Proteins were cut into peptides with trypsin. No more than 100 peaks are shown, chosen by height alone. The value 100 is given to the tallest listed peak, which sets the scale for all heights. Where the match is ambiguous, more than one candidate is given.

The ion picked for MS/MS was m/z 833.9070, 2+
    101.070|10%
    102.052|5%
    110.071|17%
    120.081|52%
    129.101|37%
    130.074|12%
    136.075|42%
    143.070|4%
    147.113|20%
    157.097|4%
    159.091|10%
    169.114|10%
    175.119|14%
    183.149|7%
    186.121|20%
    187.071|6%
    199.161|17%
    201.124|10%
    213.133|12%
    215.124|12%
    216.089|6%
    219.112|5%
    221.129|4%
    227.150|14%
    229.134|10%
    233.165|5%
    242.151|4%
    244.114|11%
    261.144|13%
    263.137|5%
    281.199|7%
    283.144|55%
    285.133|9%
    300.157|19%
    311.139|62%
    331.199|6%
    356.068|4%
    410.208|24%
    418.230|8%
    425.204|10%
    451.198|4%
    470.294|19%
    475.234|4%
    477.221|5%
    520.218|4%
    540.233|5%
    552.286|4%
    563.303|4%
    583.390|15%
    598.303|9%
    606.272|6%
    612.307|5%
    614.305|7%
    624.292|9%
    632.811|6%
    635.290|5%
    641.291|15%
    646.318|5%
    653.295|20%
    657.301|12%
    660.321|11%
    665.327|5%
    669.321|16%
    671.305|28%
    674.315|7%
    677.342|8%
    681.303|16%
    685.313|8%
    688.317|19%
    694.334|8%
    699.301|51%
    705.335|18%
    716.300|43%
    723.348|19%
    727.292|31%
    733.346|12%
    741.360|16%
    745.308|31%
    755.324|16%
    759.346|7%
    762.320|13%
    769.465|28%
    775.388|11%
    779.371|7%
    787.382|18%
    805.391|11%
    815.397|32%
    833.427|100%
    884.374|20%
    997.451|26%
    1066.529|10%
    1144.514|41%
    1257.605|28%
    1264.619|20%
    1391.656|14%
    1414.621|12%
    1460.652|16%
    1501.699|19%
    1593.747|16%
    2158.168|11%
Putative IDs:
- FYVIFLENTDYDK (high)
Modified residues: none
Mass error: +4.1 ppm
Backbone bonds with an ion: 10 of 12
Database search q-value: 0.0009
Residues the ladder does not order: F1-Y2, Y11-D12
Explained peaks: 147.113 y1, 425.204 y3, 540.233 y4, 641.291 y5, 755.324 y6, 884.374 y7, 997.451 y8, 1144.514 y9, 1257.605 y10, 311.139 b2, 410.208 b3, 283.144 a2, 120.081 imm F, 136.075 imm Y